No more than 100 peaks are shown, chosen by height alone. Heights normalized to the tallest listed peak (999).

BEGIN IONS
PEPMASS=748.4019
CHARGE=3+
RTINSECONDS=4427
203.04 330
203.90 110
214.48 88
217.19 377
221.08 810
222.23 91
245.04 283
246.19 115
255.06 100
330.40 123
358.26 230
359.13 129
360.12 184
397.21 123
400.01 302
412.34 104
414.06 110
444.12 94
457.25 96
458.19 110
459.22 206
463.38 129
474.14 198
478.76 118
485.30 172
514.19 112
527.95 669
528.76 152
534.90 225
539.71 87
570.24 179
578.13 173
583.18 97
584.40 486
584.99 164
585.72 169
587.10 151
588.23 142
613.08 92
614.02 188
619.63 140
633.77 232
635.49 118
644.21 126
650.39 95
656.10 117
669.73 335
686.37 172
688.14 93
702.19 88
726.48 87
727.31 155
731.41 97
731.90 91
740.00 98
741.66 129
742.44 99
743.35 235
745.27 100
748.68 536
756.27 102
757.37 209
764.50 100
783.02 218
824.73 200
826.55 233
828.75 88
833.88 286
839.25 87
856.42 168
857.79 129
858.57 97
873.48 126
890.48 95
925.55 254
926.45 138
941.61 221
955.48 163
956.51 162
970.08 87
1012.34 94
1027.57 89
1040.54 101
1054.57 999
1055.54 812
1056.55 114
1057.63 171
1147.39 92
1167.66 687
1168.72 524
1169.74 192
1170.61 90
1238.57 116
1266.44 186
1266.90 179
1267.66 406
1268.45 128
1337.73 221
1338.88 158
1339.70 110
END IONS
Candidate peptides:
  VVLQRDDVELVAVNDPFITT: 0.90
PTMs: none; Chemical formula: C100H163N25O33; Monoisotopic mass: 2242.1845 Da; Precursor mass error: -0.3 ppm; Intensity explained: 35%; Neutral mass: 2242.184 Da; Residues the ladder does not order: V1-D7, V13-F17
Annotated peaks:
y2: 221.08
a4: 412.34
b9^2: 527.95
b10^2: 584.40
b11^2: 633.77
b12^2: 669.73
b7: 826.55
b8: 925.55
b8+i: 926.45
b17^2: 955.48
b18^2: 1012.34
b9: 1054.57
b9+i: 1055.54
b10: 1167.66
b10+i: 1168.72
b12: 1337.73
b12+i: 1338.88

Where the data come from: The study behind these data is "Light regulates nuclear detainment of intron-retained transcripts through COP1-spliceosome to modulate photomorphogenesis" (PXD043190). The sample was taken from Arabidopsis thaliana. Proteolysis: trypsin. Data were collected with HCD fragmentation on Orbitrap Fusion. Expect fragment mass errors of up to 0.5 m/z.